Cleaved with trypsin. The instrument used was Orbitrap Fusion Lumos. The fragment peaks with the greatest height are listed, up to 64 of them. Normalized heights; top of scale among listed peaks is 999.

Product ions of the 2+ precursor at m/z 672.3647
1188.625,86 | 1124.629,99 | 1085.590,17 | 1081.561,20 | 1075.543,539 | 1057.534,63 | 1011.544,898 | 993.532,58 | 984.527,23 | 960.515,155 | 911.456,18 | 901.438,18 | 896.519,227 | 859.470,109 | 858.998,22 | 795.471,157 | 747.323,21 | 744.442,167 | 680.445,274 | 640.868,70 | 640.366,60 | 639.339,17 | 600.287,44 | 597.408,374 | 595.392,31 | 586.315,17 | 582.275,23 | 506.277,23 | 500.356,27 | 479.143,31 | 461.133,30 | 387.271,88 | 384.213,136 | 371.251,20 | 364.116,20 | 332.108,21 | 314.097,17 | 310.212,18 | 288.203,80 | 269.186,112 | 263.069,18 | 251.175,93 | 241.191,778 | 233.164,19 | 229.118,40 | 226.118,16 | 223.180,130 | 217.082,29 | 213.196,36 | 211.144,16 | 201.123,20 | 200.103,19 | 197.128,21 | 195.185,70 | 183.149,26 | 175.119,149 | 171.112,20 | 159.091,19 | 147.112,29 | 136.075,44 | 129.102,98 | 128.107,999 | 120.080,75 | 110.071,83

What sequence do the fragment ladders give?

Neutral mass 1342.715 Da (precursor m/z 672.3647, 2+).

Beginning at water plus a proton (19.018), read the y ions from the C-terminus:
y1 175.119: +156.101 = R
y2 288.203: +113.084 = L/I
y3 387.271: +99.068 = V
y4 500.356: +113.085 = L/I
y5 597.408: +97.052 = P
y6 744.442: +147.034 = M(+15.99)
y7 859.470: +115.028 = D
y8 960.515: +101.045 = T
y9 1075.543: +115.028 = D
y10 1188.625: +113.082 = L/I
From the final y ion to the full peptide (MH+): 155.10 = L/I with the terminal +42.01

b ions: N-terminus first, starting mass one proton (1.007):
b? 269.186: +268.179 = a stretch that the mass alone does not identify
b? 384.213: +115.027 = D
b? 600.287: +216.074 = a gap, perhaps D + T, or E + S
b? 747.323: +147.036 = M(+15.99)

The spectrum is assigned to [Acetyl]-LIDTDM[Oxidation]PIVIR, calculated mass 1342.717 Da. The steps do not tell L from I, so the letters chosen there are not shown by the ladders.

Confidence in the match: 85%
Matched peaks:
ion	m/z
y1	175.119
y2	288.203
y3	387.271
y4	500.356
y5	597.408
y6	744.442
y7	859.470
y8	960.515
y9	1075.543
y10	1188.625
b2	269.186
b3	384.213
b5	600.287
b6	747.323
y6-CH4SO	680.445
y7-CH4SO	795.471
y8-CH4SO	896.519
y9-CH4SO	1011.544
y9-H2O	1057.534
y10-CH4SO	1124.629
b2-H2O	251.175
b5-H2O	582.275
a1	128.107
a2	241.191
precursor-CH4SO^2	640.366
int(PI-CO)	183.149
int(ID-CO)	201.123
int(PI)	211.144
int(DT)	217.082
int(ID)	229.118
int(DM[Oxidation])	263.069
int(PIV)	310.212
int(DTD-H2O)	314.097
int(DTD)	332.108
int(TDM[Oxidation])	364.116
int(DTDM[Oxidation])	479.143
precursor-CH4SO^2 13C	640.868